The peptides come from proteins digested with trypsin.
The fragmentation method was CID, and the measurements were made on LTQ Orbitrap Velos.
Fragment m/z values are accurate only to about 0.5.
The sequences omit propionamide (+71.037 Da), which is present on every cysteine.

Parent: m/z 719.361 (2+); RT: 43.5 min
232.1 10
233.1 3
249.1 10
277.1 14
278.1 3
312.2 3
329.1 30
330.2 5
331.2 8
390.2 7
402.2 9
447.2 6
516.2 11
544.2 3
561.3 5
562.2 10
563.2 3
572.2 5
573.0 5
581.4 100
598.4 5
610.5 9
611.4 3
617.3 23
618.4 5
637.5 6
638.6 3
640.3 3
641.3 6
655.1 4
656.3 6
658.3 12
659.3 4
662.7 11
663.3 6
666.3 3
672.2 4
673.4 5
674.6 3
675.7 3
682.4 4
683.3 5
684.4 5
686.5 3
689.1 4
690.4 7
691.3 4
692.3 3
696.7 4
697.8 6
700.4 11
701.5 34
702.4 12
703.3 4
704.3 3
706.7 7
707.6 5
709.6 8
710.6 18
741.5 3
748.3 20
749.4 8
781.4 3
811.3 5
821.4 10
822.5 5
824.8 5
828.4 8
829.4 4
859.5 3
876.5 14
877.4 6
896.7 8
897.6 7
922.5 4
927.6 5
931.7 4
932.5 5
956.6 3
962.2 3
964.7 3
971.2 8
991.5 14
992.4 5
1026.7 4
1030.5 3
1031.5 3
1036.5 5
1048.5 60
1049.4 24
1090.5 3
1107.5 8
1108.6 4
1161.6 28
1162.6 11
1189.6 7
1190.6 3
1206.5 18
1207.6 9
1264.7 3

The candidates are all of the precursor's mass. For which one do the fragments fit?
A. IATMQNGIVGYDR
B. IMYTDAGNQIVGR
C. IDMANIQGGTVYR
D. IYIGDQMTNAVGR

Answer D: IYIGDQMTNAVGR.

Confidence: almost certain
Peak assignments: 232.1 -> y2, 331.2 -> y3, 402.2 -> y4, 516.2 -> y5, 617.3 -> y6, 748.3 -> y7, 876.5 -> y8, 991.5 -> y9, 1048.5 -> y10, 1161.6 -> y11, 581.4 -> y11(2+), 662.7 -> y12(2+), 277.1 -> b2, 390.2 -> b3, 447.2 -> b4, 562.2 -> b5, 690.4 -> b6, 821.4 -> b7, 922.5 -> b8, 1036.5 -> b9, 1107.5 -> b10, 1206.5 -> b11, 1030.5 -> y10-H2O, 1031.5 -> y10-NH3, 544.2 -> b5-H2O, 672.2 -> b6-H2O, 1090.5 -> b10-NH3, 1189.6 -> b11-NH3, 249.1 -> a2, 710.6 -> parent-H2O(2+), 563.2 -> b5 13C, 618.4 -> y6 13C, 691.3 -> b6 13C, 749.4 -> y7 13C, 822.5 -> b7 13C, 877.4 -> y8 13C, 992.4 -> y9 13C, 1049.4 -> y10 13C, 1108.6 -> b10 13C, 1162.6 -> y11 13C, 1190.6 -> b11-NH3 13C, 1207.6 -> b11 13C